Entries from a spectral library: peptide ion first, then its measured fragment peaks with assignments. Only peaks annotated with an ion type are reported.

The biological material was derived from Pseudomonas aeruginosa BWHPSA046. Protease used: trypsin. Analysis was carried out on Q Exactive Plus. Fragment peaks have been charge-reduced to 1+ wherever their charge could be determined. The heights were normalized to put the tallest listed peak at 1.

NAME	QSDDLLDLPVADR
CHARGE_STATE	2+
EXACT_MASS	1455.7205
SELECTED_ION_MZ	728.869
Product m/z|rel. int.|Ion
101.071|0.08|a1
169.134|0.05|internal PV-CO
171.112|0.05|internal VA
175.119|0.37|y1
188.103|0.05|a2
197.128|0.07|internal PV
198.087|0.06|b2-H2O
201.124|0.13|internal DL-CO
216.098|0.07|b2
229.117|0.19|internal DL
342.204|0.06|internal DLL
361.184|0.07|y3
425.241|0.16|internal DLPV
428.142|0.13|b4-H2O
429.126|0.43|b4-NH3
446.151|0.07|b4
540.279|0.05|y5-NH3
541.226|0.06|b5-H2O
542.212|0.12|b5-NH3
557.304|0.68|y5
559.234|0.08|b5
655.300|0.05|b6-NH3
670.387|0.40|y6
769.342|0.11|b7-H2O
785.415|1.00|y7
898.495|0.64|y8
1011.573|0.15|y9
1126.617|0.07|y10
1241.627|0.18|y11
Conf.: 0.99